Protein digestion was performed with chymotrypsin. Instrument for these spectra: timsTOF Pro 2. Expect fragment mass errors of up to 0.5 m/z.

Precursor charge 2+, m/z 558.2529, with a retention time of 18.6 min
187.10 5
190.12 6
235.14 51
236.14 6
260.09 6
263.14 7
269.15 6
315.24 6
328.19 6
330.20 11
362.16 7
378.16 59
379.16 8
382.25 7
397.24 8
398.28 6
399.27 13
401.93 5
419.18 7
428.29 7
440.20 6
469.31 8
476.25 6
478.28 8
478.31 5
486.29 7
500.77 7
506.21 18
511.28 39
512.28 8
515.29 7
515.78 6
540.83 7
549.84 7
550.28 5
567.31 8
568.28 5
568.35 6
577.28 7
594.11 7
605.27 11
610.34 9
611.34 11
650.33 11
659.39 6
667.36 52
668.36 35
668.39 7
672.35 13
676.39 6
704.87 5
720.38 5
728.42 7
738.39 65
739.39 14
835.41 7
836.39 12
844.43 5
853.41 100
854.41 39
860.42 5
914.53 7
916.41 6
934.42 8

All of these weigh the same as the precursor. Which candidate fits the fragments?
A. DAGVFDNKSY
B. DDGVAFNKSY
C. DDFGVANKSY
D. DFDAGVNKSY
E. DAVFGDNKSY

Chosen: D (DFDAGVNKSY). The counts of b and y ions that match are 7 for A, 6 for B, 8 for C, 13 for D and 7 for E.

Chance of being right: 99%
Fragment matches: 853.41 y8, 738.39 y7, 378.16 b3, 667.36 y6, 235.14 a2, 511.28 y4, 854.41 y8 isotope, 506.21 b5, 739.39 y7 isotope, 836.39 y8-17, 605.27 b6, 650.33 y6-17, 610.34 y5, 478.28 a5, 397.24 y3, 934.42 b9, 512.28 y4 isotope, 835.41 y8-18, 263.14 b2, 577.28 a6, 500.77 y9^2, 269.15 y2, 916.41 b9-18, 720.38 y7-18